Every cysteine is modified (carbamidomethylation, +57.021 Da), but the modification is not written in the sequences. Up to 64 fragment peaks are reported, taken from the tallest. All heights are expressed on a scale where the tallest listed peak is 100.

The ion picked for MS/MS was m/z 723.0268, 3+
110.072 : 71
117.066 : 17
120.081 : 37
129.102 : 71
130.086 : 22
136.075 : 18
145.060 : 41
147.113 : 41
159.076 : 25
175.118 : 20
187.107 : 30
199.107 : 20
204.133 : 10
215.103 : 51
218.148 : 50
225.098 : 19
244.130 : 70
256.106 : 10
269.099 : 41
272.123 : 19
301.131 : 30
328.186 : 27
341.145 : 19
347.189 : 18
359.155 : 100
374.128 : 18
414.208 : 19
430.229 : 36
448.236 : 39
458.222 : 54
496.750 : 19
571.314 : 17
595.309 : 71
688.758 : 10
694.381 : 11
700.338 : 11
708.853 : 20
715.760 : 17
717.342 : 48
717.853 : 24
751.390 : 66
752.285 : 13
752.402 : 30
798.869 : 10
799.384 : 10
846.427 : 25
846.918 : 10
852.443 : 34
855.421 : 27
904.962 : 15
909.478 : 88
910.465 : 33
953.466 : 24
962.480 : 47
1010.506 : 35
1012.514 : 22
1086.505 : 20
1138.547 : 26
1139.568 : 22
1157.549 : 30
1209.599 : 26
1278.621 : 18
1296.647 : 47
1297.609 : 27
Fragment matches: immonium H = 110.072; a2 = 117.066; immonium F = 120.081; y1-H2O = 129.102; y1-NH3 = 130.086; immonium Y = 136.075; b2 = 145.060; y1 = 147.113; int. SA = 159.076; int. VD-CO = 187.107; int. VD = 215.103; y2 = 218.148; int. HS = 225.098; b3 = 244.130; int. GVD = 272.123; int. DVI = 328.186; b4-H2O = 341.145; y3 = 347.189; b4 = 359.155; y4-H2O = 430.229; y4 = 448.236; b5 = 458.222; y10-H2O²⁺ = 496.750; b6 = 571.314; y5 = 595.309; y6 = 694.381; b15²⁺ = 708.853; y15²⁺ = 717.342; y7 = 751.390; y16²⁺ = 798.869; y17-H2O²⁺ = 846.427; y17-NH3²⁺ = 846.918; y8 = 852.443; y17²⁺ = 855.421; y18²⁺ = 904.962; y9 = 909.478; y19-H2O²⁺ = 953.466; y19²⁺ = 962.480; y10 = 1010.506; b11 = 1086.505; y12 = 1138.547; b12-H2O = 1139.568; b12 = 1157.549; y13 = 1209.599; y14-H2O = 1278.621; y14 = 1296.647; b14-H2O = 1297.609
Candidate peptides:
* SGVDVIYHSAGATGTGVFTEAK (99%)
Formula: C95H147N25O33
Calculated monoisotopic mass: 2166.0593 Da
Precursor error: -0.3 ppm
Backbone bonds with an ion: 20 of 21
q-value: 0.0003
Precursor neutral mass: 2166.059 Da
Order taken from the database: S1-G2

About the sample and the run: The sample was prepared from Bacillus subtilis. Conditions of this sample: strain: NCIB3610. The protein sample was treated with trypsin for digestion. Mass spectrometer: Q Exactive.